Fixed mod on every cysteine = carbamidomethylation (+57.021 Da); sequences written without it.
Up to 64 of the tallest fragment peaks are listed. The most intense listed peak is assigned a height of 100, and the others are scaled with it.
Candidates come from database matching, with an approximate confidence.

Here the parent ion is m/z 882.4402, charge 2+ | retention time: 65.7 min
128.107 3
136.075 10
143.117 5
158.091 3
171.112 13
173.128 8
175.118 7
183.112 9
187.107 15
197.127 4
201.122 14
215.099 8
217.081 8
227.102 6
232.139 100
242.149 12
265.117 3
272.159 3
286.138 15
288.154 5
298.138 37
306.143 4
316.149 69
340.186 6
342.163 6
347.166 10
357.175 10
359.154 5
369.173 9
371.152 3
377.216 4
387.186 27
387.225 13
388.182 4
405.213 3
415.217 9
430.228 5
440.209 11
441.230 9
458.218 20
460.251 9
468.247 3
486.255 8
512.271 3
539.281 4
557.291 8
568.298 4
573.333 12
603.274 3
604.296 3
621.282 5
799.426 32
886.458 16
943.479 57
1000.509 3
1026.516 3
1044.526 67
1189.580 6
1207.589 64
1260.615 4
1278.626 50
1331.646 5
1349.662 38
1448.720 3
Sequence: VTDVAAYTGSPEILDGR
Posterior probability: 99%
Other contenders: -
Elemental formula: C76H122N20O28; Mass error: -4.5 ppm; Bond coverage: 14 of 16; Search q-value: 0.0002; From protein: Bifunctional purine biosynthesis protein PurH (purH, A0A0K2GBZ2); Residues: 48-64; Species: Nitrospira moscoviensis; Stretches of unproven order: V1-T2, P11-E12
Fragment annotation:
136.08	immonium Y
143.12	internal-VA-CO
158.09	y1-NH3
171.11	internal-VA
173.13	a2
175.12	y1
183.11	b2-H2O
201.12	b2
217.08	internal-TD
227.10	internal-PE
232.14	y2
242.15	internal-VAA
265.12	internal-YT
286.14	internal-DVA
288.15	a3
298.14	b3-H2O
306.14	internal-AAY
316.15	b3
340.19	internal-PEI
347.17	y3
357.18	internal-DVAA
371.15	internal-GSPE
387.19	internal-TDVA
387.23	a4
405.21	internal-VAAY
415.22	b4
460.25	y4
468.25	b5-H2O
486.26	b5
539.28	b6-H2O
557.29	b6
568.30	internal-PEILD
573.33	y5
604.30	y11²⁺
799.43	y7
886.46	y8
943.48	y9
1026.52	y10-H2O
1044.53	y10
1189.58	y11-H2O
1207.59	y11
1260.62	y12-H2O
1278.63	y12
1331.65	y13-H2O
1349.66	y13
1448.72	y14

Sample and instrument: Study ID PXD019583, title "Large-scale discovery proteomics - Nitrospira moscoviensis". Source organism: Nitrospira moscoviensis. Conditions of this sample: run type: fraction series; strain: M-1; genome: NZ_CP011801.1; material: cells; medium: NOB mineral salts medium with nitrite; setting: membrane bioreactor, steady state; extract: soluble protein fraction, high pH reversed-phase fractionated; fraction: high pH fraction 3. The peptides result from digestion with trypsin. Spectra were acquired on Q Exactive.